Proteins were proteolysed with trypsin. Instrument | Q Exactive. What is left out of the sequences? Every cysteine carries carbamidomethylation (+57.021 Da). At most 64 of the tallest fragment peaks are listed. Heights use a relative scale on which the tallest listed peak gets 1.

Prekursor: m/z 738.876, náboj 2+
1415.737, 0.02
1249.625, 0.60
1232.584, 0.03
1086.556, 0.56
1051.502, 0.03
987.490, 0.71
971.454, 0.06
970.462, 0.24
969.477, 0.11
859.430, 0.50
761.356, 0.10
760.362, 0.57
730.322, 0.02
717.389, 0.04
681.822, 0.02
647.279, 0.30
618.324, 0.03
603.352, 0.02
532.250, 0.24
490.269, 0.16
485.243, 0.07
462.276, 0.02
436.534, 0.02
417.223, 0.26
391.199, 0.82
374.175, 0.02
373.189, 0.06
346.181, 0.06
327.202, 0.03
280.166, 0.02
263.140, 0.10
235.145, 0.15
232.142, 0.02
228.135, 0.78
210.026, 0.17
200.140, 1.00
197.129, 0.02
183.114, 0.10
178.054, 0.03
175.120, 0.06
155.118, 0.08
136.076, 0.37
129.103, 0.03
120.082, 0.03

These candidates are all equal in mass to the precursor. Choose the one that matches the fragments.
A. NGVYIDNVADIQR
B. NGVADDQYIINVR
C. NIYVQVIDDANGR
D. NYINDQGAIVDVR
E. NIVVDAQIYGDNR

C; NIYVQVIDDANGR. b and y ions with a match: 1 for A, 1 for B, 16 for C, 3 for D and 4 for E.

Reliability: very high, 99%
Annotated peaks: 136.076: imm(Y) | 175.120: y1 | 200.140: a2 | 228.135: b2 | 232.142: y2 | 235.145: internal YV-28 | 263.140: internal YV | 327.202: internal VQV | 346.181: y3 | 373.189: b3-18 | 374.175: b3-17 | 391.199: b3 | 417.223: y4 | 462.276: a4 | 485.243: y9-18(2+) | 490.269: b4 | 532.250: y5 | 618.324: b5 | 647.279: y6 | 717.389: b6 | 760.362: y7 | 859.430: y8 | 969.477: y9-18 | 970.462: y9-17 | 987.490: y9 | 1086.556: y10 | 1232.584: y11-17 | 1249.625: y11